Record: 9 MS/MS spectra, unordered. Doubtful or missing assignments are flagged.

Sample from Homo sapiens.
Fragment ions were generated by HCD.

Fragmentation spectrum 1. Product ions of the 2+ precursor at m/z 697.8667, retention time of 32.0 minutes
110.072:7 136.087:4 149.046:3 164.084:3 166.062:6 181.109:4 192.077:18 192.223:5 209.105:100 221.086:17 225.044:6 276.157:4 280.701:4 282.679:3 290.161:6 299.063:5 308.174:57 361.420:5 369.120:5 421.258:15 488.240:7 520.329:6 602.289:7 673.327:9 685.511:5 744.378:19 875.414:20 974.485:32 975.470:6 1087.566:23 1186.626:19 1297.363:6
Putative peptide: AHVIVMAATNRPN[Deamidated]
Confidence: 0.80
Other contenders: AHVIVMAATN[Deamidated]RPN 0.20
Protein: Transitional endoplasmic reticulum ATPase (VCP, P55072)
Peak identities (top candidate):
110.072 7 immonium H
136.087 4 n/a
149.046 3 n/a
164.084 3 n/a
166.062 6 n/a
181.109 4 a2
192.077 18 n/a
192.223 5 n/a
209.105 100 b2
221.086 17 n/a
225.044 6 n/a
276.157 4 n/a
280.701 4 n/a
282.679 3 n/a
290.161 6 b3-H2O
299.063 5 n/a
308.174 57 b3
361.420 5 n/a
369.120 5 n/a
421.258 15 b4
488.240 7 n/a
520.329 6 b5
602.289 7 y5
673.327 9 y6
685.511 5 n/a
744.378 19 y7
875.414 20 y8
974.485 32 y9
975.470 6 n/a
1087.566 23 y10
1186.626 19 y11
1297.363 6 n/a

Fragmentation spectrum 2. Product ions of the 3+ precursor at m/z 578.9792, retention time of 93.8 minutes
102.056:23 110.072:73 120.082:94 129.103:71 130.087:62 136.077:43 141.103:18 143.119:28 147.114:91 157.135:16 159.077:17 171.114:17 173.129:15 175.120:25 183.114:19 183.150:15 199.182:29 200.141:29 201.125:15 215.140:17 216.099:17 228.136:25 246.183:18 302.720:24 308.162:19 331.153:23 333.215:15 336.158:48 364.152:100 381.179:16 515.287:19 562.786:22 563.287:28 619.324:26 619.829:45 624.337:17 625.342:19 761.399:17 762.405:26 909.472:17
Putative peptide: [Acetyl]-IETIINTFHQYSVK
Confidence: 0.90
Other contenders: -
Modifications: acetylation on the N-terminus | Share of listed intensity explained: 42% | Protein: Protein S100-A9 (S100A9, P06702)
Peak identities:
102.056 23 immonium E
110.072 73 immonium H
120.082 94 immonium F
129.103 71 y1-H2O
130.087 62 y1-NH3
136.077 43 immonium Y
141.103 18 n/a
143.119 28 n/a
147.114 91 y1
157.135 16 n/a
159.077 17 n/a
171.114 17 n/a
173.129 15 n/a
175.120 25 n/a
183.114 19 n/a
183.150 15 n/a
199.182 29 n/a
200.141 29 n/a
201.125 15 n/a
215.140 17 n/a
216.099 17 n/a
228.136 25 n/a
246.183 18 y2
302.720 24 n/a
308.162 19 n/a
331.153 23 n/a
333.215 15 y3
336.158 48 n/a
364.152 100 n/a
381.179 16 n/a
515.287 19 n/a
562.786 22 n/a
563.287 28 n/a
619.324 26 n/a
619.829 45 n/a
624.337 17 y5
625.342 19 n/a
761.399 17 y6
762.405 26 n/a
909.472 17 n/a

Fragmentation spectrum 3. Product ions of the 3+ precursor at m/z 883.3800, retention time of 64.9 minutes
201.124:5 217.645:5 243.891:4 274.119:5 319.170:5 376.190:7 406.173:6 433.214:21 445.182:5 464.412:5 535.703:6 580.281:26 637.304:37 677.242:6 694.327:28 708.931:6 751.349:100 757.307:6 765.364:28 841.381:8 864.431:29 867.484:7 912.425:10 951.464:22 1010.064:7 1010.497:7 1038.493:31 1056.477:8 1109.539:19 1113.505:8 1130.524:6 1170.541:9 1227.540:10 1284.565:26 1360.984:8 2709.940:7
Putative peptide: GGGSFGYSYGGGSGGGFSASSLGGGFGGGSR
Confidence: 0.90
Other contenders: -
Modifications: none | Share of listed intensity explained: 64% | Protein: Keratin, type I cytoskeletal 9 (KRT9, P35527)
Peak identities:
201.124 5 int(SL)
217.645 5 n/a
243.891 4 n/a
274.119 5 n/a
319.170 5 y3
376.190 7 y4
406.173 6 b5
433.214 21 y5
445.182 5 b6-H2O
464.412 5 n/a
535.703 6 n/a
580.281 26 y6
637.304 37 y7
677.242 6 n/a
694.327 28 y8
708.931 6 n/a
751.349 100 y9
757.307 6 n/a
765.364 28 n/a
841.381 8 n/a
864.431 29 y10
867.484 7 n/a
912.425 10 n/a
951.464 22 y11
1010.064 7 n/a
1010.497 7 n/a
1038.493 31 y12
1056.477 8 n/a
1109.539 19 y13
1113.505 8 n/a
1130.524 6 n/a
1170.541 9 n/a
1227.540 10 n/a
1284.565 26 n/a
1360.984 8 n/a
2709.940 7 n/a

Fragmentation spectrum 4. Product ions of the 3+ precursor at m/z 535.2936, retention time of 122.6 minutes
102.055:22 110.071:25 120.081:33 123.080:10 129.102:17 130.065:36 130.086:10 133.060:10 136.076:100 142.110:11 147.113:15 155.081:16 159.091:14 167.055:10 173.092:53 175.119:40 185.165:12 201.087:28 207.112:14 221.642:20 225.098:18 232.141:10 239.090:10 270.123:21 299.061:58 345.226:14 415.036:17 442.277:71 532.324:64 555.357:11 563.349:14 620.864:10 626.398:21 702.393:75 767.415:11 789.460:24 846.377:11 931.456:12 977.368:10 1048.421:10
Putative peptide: AEYDRPNLLPFLR
Confidence: 0.99
Other contenders: -
Modifications: none | Share of listed intensity explained: 45% | Protein: Vacuolar protein sorting-associated protein 41 homolog (VPS41, P49754)
Peak identities:
102.055 22 immonium E
110.071 25 n/a
120.081 33 immonium F
123.080 10 n/a
129.102 17 n/a
130.065 36 n/a
130.086 10 n/a
133.060 10 n/a
136.076 100 immonium Y
142.110 11 n/a
147.113 15 n/a
155.081 16 n/a
159.091 14 n/a
167.055 10 n/a
173.092 53 a2
175.119 40 y1
185.165 12 n/a
201.087 28 b2
207.112 14 n/a
221.642 20 n/a
225.098 18 n/a
232.141 10 n/a
239.090 10 n/a
270.123 21 n/a
299.061 58 n/a
345.226 14 n/a
415.036 17 n/a
442.277 71 n/a
532.324 64 y4
555.357 11 n/a
563.349 14 y9^2
620.864 10 y10^2
626.398 21 n/a
702.393 75 y11^2
767.415 11 n/a
789.460 24 n/a
846.377 11 b7
931.456 12 n/a
977.368 10 n/a
1048.421 10 n/a

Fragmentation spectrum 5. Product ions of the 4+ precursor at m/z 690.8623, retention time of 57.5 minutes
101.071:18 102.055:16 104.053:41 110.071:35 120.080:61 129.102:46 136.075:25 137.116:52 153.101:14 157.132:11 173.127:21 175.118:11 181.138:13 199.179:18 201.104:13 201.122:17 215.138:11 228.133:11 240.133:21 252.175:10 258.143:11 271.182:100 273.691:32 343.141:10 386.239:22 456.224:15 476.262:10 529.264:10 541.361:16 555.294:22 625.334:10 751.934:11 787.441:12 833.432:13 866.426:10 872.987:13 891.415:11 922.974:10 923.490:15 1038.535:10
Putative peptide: PMGGIVMTNDGNAILREIQVQHPAAK
Confidence: 0.60
Other contenders: something else 0.40
Peak identities:
101.071 18 immonium Q
102.055 16 immonium E
104.053 41 immonium M
110.071 35 immonium H
120.080 61 n/a
129.102 46 y1-H2O
136.075 25 n/a
137.116 52 n/a
153.101 14 n/a
157.132 11 n/a
173.127 21 n/a
175.118 11 n/a
181.138 13 n/a
199.179 18 n/a
201.104 13 a2
201.122 17 y2-NH3
215.138 11 n/a
228.133 11 int(GGI)
240.133 21 int(PAA)
252.175 10 n/a
258.143 11 n/a
271.182 100 n/a
273.691 32 n/a
343.141 10 b4
386.239 22 y4
456.224 15 b5
476.262 10 n/a
529.264 10 n/a
541.361 16 n/a
555.294 22 b6
625.334 10 n/a
751.934 11 y13^2
787.441 12 n/a
833.432 13 n/a
866.426 10 n/a
872.987 13 y16^2
891.415 11 n/a
922.974 10 n/a
923.490 15 n/a
1038.535 10 n/a

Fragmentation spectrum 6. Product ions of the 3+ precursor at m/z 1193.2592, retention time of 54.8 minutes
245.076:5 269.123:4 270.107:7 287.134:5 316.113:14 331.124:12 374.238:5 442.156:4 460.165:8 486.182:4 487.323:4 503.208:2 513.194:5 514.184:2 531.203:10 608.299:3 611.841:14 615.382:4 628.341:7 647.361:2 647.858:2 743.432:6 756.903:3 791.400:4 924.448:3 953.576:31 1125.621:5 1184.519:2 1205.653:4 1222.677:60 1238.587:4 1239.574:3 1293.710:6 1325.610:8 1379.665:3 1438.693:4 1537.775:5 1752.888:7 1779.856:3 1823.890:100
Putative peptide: [Carbamyl]-HWVVFKETTLSYYKSQDEAPGDPIQQLNLK
Confidence: 0.90
Other contenders: -
Modifications: carbamylation on the N-terminus | Share of listed intensity explained: 51% | Protein: Fermitin family homolog 3 (FERMT3, Q86UX7)
Peak identities:
245.076 5 n/a
269.123 4 n/a
270.107 7 int(PGD)
287.134 5 n/a
316.113 14 int(DEA)
331.124 12 int(SQD)
374.238 5 y3
442.156 4 n/a
460.165 8 int(SQDE)
486.182 4 n/a
487.323 4 y4
503.208 2 n/a
513.194 5 n/a
514.184 2 n/a
531.203 10 n/a
608.299 3 int(PGDPIQ)
611.841 14 y11^2
615.382 4 y5
628.341 7 n/a
647.361 2 y12^2
647.858 2 y12^2+i
743.432 6 y6
756.903 3 n/a
791.400 4 n/a
924.448 3 n/a
953.576 31 y8
1125.621 5 y10
1184.519 2 n/a
1205.653 4 y11-NH3
1222.677 60 y11
1238.587 4 n/a
1239.574 3 n/a
1293.710 6 y12
1325.610 8 n/a
1379.665 3 n/a
1438.693 4 n/a
1537.775 5 y14
1752.888 7 y16
1779.856 3 n/a
1823.890 100 n/a

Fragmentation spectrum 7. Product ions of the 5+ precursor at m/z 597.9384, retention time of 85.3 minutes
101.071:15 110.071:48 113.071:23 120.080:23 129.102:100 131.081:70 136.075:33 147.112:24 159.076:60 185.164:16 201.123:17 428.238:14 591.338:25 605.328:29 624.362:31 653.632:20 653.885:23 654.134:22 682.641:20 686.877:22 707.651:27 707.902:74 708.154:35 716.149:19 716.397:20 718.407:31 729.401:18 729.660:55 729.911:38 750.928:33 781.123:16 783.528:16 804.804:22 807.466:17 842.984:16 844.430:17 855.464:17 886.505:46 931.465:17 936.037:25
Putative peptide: ASTDSLAKDLIVSALKLIQYHLTQQTK
Confidence: 0.90
Other contenders: -
Modifications: none | Share of listed intensity explained: 55% | Protein: A-kinase anchor protein 4 (AKAP4, Q5JQC9)
Peak identities:
101.071 15 immonium Q
110.071 48 immonium H
113.071 23 n/a
120.080 23 n/a
129.102 100 y1-H2O
131.081 70 a2
136.075 33 immonium Y
147.112 24 y1
159.076 60 b2
185.164 16 n/a
201.123 17 int(SL)
428.238 14 y7^2
591.338 25 y15^3
605.328 29 y5
624.362 31 y16^3
653.632 20 n/a
653.885 23 n/a
654.134 22 n/a
682.641 20 n/a
686.877 22 n/a
707.651 27 n/a
707.902 74 n/a
708.154 35 n/a
716.149 19 n/a
716.397 20 n/a
718.407 31 y6
729.401 18 n/a
729.660 55 n/a
729.911 38 n/a
750.928 33 y12^2
781.123 16 n/a
783.528 16 n/a
804.804 22 n/a
807.466 17 b16^2
842.984 16 y14^2
844.430 17 n/a
855.464 17 y7
886.505 46 y15^2
931.465 17 n/a
936.037 25 y16^2

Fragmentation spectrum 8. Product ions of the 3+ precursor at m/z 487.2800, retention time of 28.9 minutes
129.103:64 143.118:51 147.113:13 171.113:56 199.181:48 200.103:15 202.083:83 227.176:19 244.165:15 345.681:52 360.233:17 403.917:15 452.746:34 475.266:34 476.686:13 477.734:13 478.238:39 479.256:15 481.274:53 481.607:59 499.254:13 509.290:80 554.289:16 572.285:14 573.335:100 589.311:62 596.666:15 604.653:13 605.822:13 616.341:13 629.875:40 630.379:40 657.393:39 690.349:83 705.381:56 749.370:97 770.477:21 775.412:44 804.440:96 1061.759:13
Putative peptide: KAN[Deamidated]KITITNDKGR
Confidence: 0.99
Other contenders: -
Modifications: deamidation on N3 | Share of listed intensity explained: 41%
Peak identities:
129.103 64 n/a
143.118 51 n/a
147.113 13 n/a
171.113 56 n/a
199.181 48 n/a
200.103 15 n/a
202.083 83 n/a
227.176 19 n/a
244.165 15 n/a
345.681 52 y6^2
360.233 17 y3
403.917 15 n/a
452.746 34 y8^2
475.266 34 y4
476.686 13 n/a
477.734 13 n/a
478.238 39 n/a
479.256 15 n/a
481.274 53 parent-H2O^3
481.607 59 parent-NH3^3
499.254 13 n/a
509.290 80 y9^2
554.289 16 n/a
572.285 14 y5-NH3
573.335 100 y10^2
589.311 62 y5
596.666 15 n/a
604.653 13 n/a
605.822 13 n/a
616.341 13 n/a
629.875 40 n/a
630.379 40 n/a
657.393 39 b6
690.349 83 y6
705.381 56 n/a
749.370 97 n/a
770.477 21 b7
775.412 44 n/a
804.440 96 n/a
1061.759 13 n/a

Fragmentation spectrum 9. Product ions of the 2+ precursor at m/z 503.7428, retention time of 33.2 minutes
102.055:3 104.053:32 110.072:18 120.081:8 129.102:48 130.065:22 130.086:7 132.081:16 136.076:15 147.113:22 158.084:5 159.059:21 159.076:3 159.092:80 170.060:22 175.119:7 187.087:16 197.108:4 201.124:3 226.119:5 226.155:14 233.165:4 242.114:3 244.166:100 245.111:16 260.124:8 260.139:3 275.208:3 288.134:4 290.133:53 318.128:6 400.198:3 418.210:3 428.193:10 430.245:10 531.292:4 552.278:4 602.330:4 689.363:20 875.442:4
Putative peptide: MWSATWPK
Confidence: 0.99
Other contenders: -
Modifications: none | Share of listed intensity explained: 67%
Peak identities:
102.055 3 n/a
104.053 32 immonium M
110.072 18 n/a
120.081 8 n/a
129.102 48 y1-H2O
130.065 22 n/a
130.086 7 y1-NH3
132.081 16 n/a
136.076 15 n/a
147.113 22 y1
158.084 5 n/a
159.059 21 n/a
159.076 3 int(SA)
159.092 80 immonium W
170.060 22 n/a
175.119 7 n/a
187.087 16 n/a
197.108 4 n/a
201.124 3 n/a
226.119 5 n/a
226.155 14 y2-H2O
233.165 4 n/a
242.114 3 int(SAT-H2O)
244.166 100 y2
245.111 16 n/a
260.124 8 int(SAT)
260.139 3 int(TW-CO)
275.208 3 n/a
288.134 4 int(TW)
290.133 53 a2
318.128 6 b2
400.198 3 n/a
418.210 3 n/a
428.193 10 n/a
430.245 10 y3
531.292 4 y4
552.278 4 n/a
602.330 4 y5
689.363 20 y6
875.442 4 y7